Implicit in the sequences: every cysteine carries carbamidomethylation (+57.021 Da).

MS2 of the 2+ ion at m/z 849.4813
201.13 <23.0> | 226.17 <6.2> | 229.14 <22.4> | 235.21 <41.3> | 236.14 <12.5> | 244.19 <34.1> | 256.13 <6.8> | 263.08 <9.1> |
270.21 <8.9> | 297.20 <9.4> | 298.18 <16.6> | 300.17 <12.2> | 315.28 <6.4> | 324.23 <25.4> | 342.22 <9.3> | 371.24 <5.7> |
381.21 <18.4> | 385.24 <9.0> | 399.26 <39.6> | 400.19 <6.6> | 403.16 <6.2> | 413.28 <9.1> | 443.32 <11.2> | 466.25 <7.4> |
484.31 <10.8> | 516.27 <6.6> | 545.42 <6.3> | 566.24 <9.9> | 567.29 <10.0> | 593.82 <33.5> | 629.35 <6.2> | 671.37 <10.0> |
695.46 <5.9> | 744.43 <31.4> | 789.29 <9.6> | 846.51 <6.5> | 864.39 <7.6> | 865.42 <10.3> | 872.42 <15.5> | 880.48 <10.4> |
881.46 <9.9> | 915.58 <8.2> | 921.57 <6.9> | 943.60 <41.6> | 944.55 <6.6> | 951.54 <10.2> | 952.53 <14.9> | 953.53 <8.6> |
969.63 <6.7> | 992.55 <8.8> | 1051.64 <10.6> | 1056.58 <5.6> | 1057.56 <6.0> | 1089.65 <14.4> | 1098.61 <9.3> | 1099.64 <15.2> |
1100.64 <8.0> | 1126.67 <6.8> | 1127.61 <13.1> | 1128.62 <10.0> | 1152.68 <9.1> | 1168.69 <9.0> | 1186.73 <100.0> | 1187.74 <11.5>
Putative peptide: EVLGIPPAHILDQAPK (almost certain)
Precursor mass error: -1.9 ppm | Intensity explained: 50% | Cleavage: one end was not made by the enzyme
Assignments: y2 = 244.19 | y3 = 315.28 | y4 = 443.32 | y6 = 671.37 | y8 = 921.57 | y9 = 992.55 | y10 = 1089.65 | y10^2 = 545.42 | y11 = 1186.73 | y11^2 = 593.82 | b2 = 229.14 | b3 = 342.22 | b4 = 399.26 | y2-H2O = 226.17 | y3-H2O = 297.20 | y3-NH3 = 298.18 | y11-H2O = 1168.69 | b3-H2O = 324.23 | b4-H2O = 381.21 | a2 = 201.13 | a4 = 371.24 | a5 = 484.31 | b4 iso1 = 400.19 | y11 iso1 = 1187.74

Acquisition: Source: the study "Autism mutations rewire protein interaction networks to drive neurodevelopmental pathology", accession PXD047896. The sample was prepared from Homo sapiens. Conditions of this sample: method: Orbitrap Fusion Lumos, label-free. Proteins were cut into peptides with trypsin. The peptide ions were fragmented by HCD. Expect fragment mass errors of up to 0.5 m/z.